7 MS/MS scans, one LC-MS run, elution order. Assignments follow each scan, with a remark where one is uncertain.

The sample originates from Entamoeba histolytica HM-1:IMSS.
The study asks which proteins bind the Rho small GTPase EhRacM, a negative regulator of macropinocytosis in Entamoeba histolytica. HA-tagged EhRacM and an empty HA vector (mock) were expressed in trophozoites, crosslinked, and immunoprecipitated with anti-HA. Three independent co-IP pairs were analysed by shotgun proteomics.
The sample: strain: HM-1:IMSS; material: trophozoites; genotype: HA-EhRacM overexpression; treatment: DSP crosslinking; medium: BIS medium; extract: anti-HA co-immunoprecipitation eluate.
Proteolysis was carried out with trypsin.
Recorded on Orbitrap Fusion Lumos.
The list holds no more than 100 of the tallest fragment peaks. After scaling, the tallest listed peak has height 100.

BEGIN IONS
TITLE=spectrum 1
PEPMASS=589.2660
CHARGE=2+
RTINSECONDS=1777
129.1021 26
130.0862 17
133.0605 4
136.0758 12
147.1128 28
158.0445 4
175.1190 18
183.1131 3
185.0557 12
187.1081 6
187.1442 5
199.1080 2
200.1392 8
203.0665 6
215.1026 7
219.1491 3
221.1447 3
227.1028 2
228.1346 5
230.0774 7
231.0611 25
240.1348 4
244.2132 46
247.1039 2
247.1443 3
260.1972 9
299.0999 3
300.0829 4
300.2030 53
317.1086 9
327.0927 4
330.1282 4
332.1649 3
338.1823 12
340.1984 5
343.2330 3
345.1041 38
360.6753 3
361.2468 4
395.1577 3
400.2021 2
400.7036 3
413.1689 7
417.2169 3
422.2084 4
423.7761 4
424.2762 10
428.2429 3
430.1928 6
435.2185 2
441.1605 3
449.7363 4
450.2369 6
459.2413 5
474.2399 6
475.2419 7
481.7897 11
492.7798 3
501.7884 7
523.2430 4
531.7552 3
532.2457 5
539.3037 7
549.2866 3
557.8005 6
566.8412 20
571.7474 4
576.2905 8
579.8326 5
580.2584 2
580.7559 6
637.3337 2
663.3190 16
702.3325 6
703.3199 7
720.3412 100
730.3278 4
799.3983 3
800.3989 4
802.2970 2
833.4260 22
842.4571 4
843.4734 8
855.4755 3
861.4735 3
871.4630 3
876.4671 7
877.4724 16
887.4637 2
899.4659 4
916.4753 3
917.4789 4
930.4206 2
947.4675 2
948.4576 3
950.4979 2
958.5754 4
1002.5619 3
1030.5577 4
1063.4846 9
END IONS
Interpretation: N[+0.9840]DNLGSTHYR, probability 90%; else NDN[+0.9840]LGSTHYR, probability 5%
The fragments leave the site open.
Modified residues: deamidation on N1
Formula: C48H72N16O19
Backbone bonds with an ion: 9 of 9
From protein: C2 domain containing protein (EHI_059860, C4M344)
Precursor neutral mass: 1176.517 Da
Identified fragments for the first candidate:
* 136.08 = immonium Y
* 175.12 = y1
* 203.07 = a2
* 231.06 = b2
* 317.11 = a3
* 327.09 = b3-H2O
* 332.16 = y5^2+
* 338.18 = y2
* 345.10 = b3
* 360.68 = y6^2+
* 417.22 = y7^2+
* 441.16 = b4-NH3
* 474.24 = y8^2+
* 475.24 = y3
* 523.24 = y9-NH3^2+
* 531.76 = y9^2+
* 576.29 = y4
* 580.26 = parent-H2O^2+
* 580.76 = parent-NH3^2+
* 663.32 = y5
* 702.33 = y6-H2O
* 703.32 = y6-NH3
* 720.34 = y6
* 833.43 = y7
* 947.47 = y8

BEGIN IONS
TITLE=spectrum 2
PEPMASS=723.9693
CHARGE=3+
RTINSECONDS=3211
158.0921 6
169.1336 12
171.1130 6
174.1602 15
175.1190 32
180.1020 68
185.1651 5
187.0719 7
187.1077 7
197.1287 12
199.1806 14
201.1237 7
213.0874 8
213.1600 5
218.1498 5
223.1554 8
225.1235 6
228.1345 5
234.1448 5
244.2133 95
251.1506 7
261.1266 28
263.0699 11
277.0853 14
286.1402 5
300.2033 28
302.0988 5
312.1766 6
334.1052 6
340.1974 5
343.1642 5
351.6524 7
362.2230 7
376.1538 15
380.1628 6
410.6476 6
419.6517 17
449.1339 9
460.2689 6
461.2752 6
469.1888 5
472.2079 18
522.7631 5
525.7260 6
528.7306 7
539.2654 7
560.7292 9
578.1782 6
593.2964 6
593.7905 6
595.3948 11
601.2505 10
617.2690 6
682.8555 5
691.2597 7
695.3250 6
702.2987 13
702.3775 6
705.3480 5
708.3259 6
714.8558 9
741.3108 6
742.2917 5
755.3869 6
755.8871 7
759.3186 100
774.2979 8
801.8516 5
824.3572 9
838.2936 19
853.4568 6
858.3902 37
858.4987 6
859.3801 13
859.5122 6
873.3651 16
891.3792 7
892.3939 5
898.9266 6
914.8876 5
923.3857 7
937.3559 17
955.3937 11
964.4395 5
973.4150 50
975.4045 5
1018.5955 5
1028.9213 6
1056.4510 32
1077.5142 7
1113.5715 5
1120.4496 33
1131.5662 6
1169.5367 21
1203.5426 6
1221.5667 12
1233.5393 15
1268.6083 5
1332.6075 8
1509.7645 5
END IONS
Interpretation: IMEDGEM[+31.9898]VLM[+15.9949]DVGTEC[+57.0215]HR, probability 60%; else IM[+31.9898]EDGEMVLM[+15.9949]DVGTEC[+57.0215]HR, probability 25%
The fragments leave the site open.
From protein: Xaa-Pro dipeptidase (EHI_010070, C4M0S1)
Precursor neutral mass: 2168.886 Da
Identified fragments for the first candidate:
* 158.09 = y1-NH3
* 175.12 = y1
* 302.10 = EDG internal
* 312.18 = y2
* 351.65 = y5^2+
* 376.15 = LM[+15.9949]D internal
* 380.16 = y6^2+
* 472.21 = y3
* 528.73 = y9-CH4SO^2+
* 560.73 = y9^2+
* 601.25 = y4
* 617.27 = y10^2+
* 702.30 = y5
* 741.31 = y6-H2O
* 742.29 = y6-NH3
* 759.32 = y6
* 838.29 = b7
* 858.39 = y7
* 937.36 = b8
* 973.42 = y8
* 1056.45 = y9-CH4SO
* 1120.45 = y9
* 1169.54 = y10-CH4SO
* 1233.54 = y10
* 1268.61 = y11-CH4SO
* 1332.61 = y11

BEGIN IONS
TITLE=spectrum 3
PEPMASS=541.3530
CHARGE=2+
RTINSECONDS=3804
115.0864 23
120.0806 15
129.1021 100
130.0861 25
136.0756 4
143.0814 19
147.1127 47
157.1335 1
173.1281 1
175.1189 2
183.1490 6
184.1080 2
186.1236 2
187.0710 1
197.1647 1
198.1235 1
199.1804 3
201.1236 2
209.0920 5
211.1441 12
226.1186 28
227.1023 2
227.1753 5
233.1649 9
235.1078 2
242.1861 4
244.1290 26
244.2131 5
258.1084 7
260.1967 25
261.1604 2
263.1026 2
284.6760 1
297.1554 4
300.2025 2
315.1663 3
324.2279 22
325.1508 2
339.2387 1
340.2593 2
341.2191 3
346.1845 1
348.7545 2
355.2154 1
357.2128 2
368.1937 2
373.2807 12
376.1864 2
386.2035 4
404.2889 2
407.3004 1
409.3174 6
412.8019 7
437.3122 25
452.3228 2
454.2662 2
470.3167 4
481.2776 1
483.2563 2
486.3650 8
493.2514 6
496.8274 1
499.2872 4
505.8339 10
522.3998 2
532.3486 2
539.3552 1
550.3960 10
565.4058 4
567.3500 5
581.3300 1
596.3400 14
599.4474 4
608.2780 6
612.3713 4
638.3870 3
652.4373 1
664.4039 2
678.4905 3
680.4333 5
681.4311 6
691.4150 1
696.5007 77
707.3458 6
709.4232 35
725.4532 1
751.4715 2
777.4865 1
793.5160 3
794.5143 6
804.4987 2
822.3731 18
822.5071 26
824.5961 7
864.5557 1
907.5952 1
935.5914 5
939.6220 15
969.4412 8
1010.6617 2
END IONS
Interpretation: AADKPIILLK, probability 99%
Modified residues: none
Formula: C51H92N12O13
Backbone bonds with an ion: 9 of 9
From protein: Acetyl-CoA synthetase, putative (EHI_178960, C4LUV9)
Precursor neutral mass: 1080.691 Da
Identified fragments:
* 115.09 = a2
* 129.10 = y1-H2O
* 130.09 = y1-NH3
* 143.08 = b2
* 147.11 = y1
* 183.15 = PI-CO internal
* 187.07 = AD internal
* 199.18 = II-CO internal
* 211.14 = PI internal
* 227.18 = II internal
* 242.19 = y2-H2O
* 244.13 = DK internal
* 258.11 = b3
* 260.20 = y2
* 315.17 = ADK internal
* 324.23 = PII internal
* 339.24 = KPI internal
* 340.26 = IIL internal
* 348.75 = y6^2+
* 355.22 = b7^2+
* 368.19 = b4-H2O
* 373.28 = y3
* 386.20 = b4
* 404.29 = y7-NH3^2+
* 412.80 = y7^2+
* 437.31 = PIIL internal
* 452.32 = KPII internal
* 454.27 = DKPI internal
* 470.32 = y8^2+
* 483.26 = b5
* 486.37 = y4
* 496.83 = y9-H2O^2+
* 505.83 = y9^2+
* 532.35 = parent-H2O^2+
* 550.40 = PIILL internal
* 596.34 = b6
* 599.45 = y5
* 681.43 = a7
* 691.42 = b7-H2O
* 696.50 = y6
* 709.42 = b7
* 794.51 = a8
* 804.50 = b8-H2O
* 822.51 = b8
* 824.60 = y7
* 907.60 = a9
* 935.59 = b9
* 939.62 = y8
* 1010.66 = y9

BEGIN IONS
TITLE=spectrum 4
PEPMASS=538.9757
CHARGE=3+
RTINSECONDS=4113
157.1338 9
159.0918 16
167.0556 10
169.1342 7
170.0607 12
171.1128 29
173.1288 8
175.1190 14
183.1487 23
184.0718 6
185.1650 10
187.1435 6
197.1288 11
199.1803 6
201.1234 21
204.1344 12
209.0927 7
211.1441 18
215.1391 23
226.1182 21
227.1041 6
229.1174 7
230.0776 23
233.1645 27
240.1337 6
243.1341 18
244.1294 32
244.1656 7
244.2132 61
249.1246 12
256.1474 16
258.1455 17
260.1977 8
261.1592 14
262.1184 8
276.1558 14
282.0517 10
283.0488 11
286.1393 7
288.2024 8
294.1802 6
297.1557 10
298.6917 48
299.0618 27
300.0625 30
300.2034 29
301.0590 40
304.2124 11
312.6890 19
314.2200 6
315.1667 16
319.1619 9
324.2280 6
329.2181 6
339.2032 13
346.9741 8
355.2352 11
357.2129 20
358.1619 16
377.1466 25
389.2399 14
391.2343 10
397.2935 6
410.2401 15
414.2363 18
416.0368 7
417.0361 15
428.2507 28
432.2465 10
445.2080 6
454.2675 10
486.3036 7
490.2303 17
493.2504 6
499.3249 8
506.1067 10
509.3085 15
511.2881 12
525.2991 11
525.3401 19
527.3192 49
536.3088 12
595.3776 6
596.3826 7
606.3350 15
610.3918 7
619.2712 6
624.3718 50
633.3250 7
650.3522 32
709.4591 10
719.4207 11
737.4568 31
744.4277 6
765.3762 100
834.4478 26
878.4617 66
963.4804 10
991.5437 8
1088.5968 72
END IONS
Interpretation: VADKIPIIN[+0.9840]NFLEK, probability 98%
Modified residues: deamidation on N9
Formula: C75H123N17O22
Backbone bonds with an ion: 11 of 13
From protein: Phosphoglycerate kinase (EHI_188180, C4M192)
Precursor neutral mass: 1613.905 Da
Identified fragments:
* 171.11 = b2
* 258.15 = a3
* 276.16 = y2
* 286.14 = b3
* 312.69 = b6^2+
* 315.17 = ADK internal
* 324.23 = IPI internal
* 357.21 = DKI internal
* 377.15 = N[+0.9840]NF internal
* 389.24 = y3
* 414.24 = b4
* 428.25 = ADKI internal
* 454.27 = DKIP internal
* 490.23 = IN[+0.9840]NF internal
* 499.32 = a5
* 509.31 = b5-H2O
* 527.32 = b5
* 536.31 = y4
* 624.37 = b6
* 633.33 = y5-NH3
* 650.35 = y5
* 709.46 = a7
* 737.46 = b7
* 765.38 = y6
* 878.46 = y7
* 991.54 = y8
* 1088.60 = y9

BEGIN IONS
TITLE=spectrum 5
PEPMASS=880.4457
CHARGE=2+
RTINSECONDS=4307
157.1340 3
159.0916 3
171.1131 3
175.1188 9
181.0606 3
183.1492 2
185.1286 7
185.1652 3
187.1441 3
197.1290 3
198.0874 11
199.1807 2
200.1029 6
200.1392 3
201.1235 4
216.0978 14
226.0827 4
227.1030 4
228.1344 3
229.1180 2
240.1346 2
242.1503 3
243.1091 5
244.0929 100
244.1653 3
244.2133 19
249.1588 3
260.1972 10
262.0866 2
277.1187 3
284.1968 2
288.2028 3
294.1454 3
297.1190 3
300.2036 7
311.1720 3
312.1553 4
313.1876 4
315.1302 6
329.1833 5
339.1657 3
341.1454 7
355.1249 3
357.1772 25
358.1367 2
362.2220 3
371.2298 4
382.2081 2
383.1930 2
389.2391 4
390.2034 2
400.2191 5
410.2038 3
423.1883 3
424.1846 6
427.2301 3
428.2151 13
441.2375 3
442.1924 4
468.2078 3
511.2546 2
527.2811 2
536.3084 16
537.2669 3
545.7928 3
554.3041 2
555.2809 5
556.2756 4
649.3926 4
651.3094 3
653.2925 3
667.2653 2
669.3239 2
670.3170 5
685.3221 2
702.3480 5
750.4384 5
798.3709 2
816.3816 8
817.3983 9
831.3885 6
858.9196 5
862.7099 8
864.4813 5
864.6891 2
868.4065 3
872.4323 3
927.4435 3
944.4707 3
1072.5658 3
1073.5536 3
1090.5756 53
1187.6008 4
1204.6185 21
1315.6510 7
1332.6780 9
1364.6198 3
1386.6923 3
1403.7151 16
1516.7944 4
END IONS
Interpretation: N[+0.9840]QIAQNPENTIFEIK, probability 95%
Modified residues: deamidation on N1
Formula: C77H122N20O27
Backbone bonds with an ion: 11 of 14
From protein: Endoplasmic reticulum chaperone BIP (EHI_199590, C4M770)
Precursor neutral mass: 1758.877 Da
Identified fragments:
* 157.13 = IA-CO internal
* 185.13 = IA internal
* 200.10 = AQ internal
* 216.10 = a2
* 226.08 = b2-H2O
* 227.10 = PE internal
* 242.15 = QI internal
* 243.11 = QN internal
* 244.09 = b2
* 260.20 = y2
* 277.12 = FE internal
* 313.19 = QIA internal
* 329.18 = a3
* 339.17 = b3-H2O
* 341.15 = NPE internal
* 357.18 = b3
* 371.23 = y3-H2O
* 389.24 = y3
* 390.20 = IFE internal
* 400.22 = a4
* 410.20 = b4-H2O
* 427.23 = IAQN internal
* 428.22 = b4
* 442.19 = PENT internal
* 536.31 = y4
* 545.79 = y9^2+
* 555.28 = PENTI internal
* 556.28 = b5
* 649.39 = y5
* 653.29 = b6-NH3
* 670.32 = b6
* 702.35 = PENTIF internal
* 750.44 = y6
* 864.48 = y7
* 1072.57 = y9-H2O
* 1073.55 = y9-NH3
* 1090.58 = y9
* 1187.60 = y10-NH3
* 1204.62 = y10
* 1315.65 = y11-NH3
* 1332.68 = y11
* 1386.69 = y12-NH3
* 1403.72 = y12
* 1516.79 = y13

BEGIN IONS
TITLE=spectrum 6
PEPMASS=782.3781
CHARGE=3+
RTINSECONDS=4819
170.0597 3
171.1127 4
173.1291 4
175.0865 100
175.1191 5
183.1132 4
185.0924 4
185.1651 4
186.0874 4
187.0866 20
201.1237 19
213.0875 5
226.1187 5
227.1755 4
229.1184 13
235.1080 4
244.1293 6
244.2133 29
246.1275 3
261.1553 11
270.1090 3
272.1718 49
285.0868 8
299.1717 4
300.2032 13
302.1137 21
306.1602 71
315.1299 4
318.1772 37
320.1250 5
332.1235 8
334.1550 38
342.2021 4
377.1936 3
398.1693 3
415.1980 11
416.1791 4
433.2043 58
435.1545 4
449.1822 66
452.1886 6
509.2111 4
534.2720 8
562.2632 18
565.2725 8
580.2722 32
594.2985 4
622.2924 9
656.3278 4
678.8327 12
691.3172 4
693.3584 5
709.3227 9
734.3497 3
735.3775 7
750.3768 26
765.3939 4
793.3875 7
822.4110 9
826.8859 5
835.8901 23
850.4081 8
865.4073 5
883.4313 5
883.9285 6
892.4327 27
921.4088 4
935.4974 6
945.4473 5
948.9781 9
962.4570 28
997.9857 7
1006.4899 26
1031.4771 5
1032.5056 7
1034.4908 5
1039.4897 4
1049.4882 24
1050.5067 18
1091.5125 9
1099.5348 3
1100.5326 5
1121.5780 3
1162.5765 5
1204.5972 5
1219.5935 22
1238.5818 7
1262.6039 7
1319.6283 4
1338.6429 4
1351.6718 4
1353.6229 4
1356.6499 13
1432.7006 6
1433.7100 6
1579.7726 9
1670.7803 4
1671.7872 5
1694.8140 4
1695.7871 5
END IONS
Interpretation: FWDIIGQEHGLSPDGIFN[+0.9840]GNK, probability 99%
Modified residues: deamidation on N18
Formula: C107H153N27O33
Backbone bonds with an ion: 17 of 20
From protein: Tubulin beta chain (EHI_049920, C4LUJ0)
Precursor neutral mass: 2344.112 Da
Identified fragments:
* 171.11 = IG internal
* 173.13 = LS-CO internal
* 183.11 = LS-H2O internal
* 185.09 = SP internal
* 186.09 = GQ internal
* 201.12 = LS internal
* 213.09 = PD internal
* 227.18 = II internal
* 229.12 = DI internal
* 244.13 = y2-NH3
* 261.16 = y2
* 270.11 = PDG internal
* 299.17 = IGQ internal
* 302.11 = WD internal
* 306.16 = a2
* 315.13 = GQE internal
* 318.18 = y3
* 320.13 = FN[+0.9840]G internal
* 334.16 = b2
* 342.20 = DII internal
* 415.20 = WDI internal
* 416.18 = y4-NH3
* 433.20 = y4
* 449.18 = b3
* 452.19 = GQEH internal
* 534.27 = a4
* 562.26 = b4
* 580.27 = y5
* 678.83 = y13^2+
* 693.36 = y6
* 734.35 = y14-H2O^2+
* 750.38 = y7
* 826.89 = b15^2+
* 835.89 = y16^2+
* 865.41 = y8
* 883.43 = b16^2+
* 883.93 = y17-NH3^2+
* 892.43 = y17^2+
* 948.98 = y18^2+
* 962.46 = y9
* 997.99 = y19-NH3^2+
* 1006.49 = y19^2+
* 1031.48 = y10-H2O
* 1049.49 = y10
* 1099.53 = y20^2+
* 1162.58 = y11
* 1219.59 = y12
* 1338.64 = y13-H2O
* 1356.65 = y13
* 1670.78 = y16
* 1671.79 = y16 M+1

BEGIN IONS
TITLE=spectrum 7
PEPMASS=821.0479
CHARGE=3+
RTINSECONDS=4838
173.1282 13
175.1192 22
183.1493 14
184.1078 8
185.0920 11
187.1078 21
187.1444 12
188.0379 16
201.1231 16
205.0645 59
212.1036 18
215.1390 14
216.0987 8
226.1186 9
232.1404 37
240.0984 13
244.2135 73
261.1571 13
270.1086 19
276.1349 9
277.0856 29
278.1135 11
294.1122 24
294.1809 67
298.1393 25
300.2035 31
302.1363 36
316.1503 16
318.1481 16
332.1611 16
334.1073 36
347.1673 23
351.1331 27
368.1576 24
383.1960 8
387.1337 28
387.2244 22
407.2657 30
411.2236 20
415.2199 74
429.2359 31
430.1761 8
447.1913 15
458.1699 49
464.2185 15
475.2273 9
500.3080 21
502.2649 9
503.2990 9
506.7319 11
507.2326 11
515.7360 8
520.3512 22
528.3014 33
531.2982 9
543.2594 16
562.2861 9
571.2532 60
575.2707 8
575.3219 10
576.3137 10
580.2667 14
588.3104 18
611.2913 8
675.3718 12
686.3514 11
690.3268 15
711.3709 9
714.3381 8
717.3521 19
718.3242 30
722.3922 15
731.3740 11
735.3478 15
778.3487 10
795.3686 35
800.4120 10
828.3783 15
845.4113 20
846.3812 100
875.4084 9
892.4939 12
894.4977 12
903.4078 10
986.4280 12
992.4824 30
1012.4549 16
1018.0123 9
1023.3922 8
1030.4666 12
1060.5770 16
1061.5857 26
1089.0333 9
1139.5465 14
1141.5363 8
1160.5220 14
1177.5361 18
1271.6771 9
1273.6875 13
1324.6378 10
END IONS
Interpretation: SVITNDGDTAYNAFFQELQN[+0.9840]GR, probability 90%
Modified residues: deamidation on N20
Formula: C106H157N29O39
Backbone bonds with an ion: 12 of 21
From protein: Tubulin alpha chain (EHI_010530, C4LYU0)
Precursor neutral mass: 2460.122 Da
Identified fragments:
* 175.12 = y1
* 187.11 = b2
* 232.14 = y2
* 347.17 = y3
* 475.23 = y4
* 588.31 = y5
* 717.35 = y6
* 735.35 = y12-H2O^2+
* 828.38 = y7-NH3
* 845.41 = y7
* 875.41 = a9
* 903.41 = b9
* 992.48 = y8
* 1139.55 = y9
* 1324.64 = y11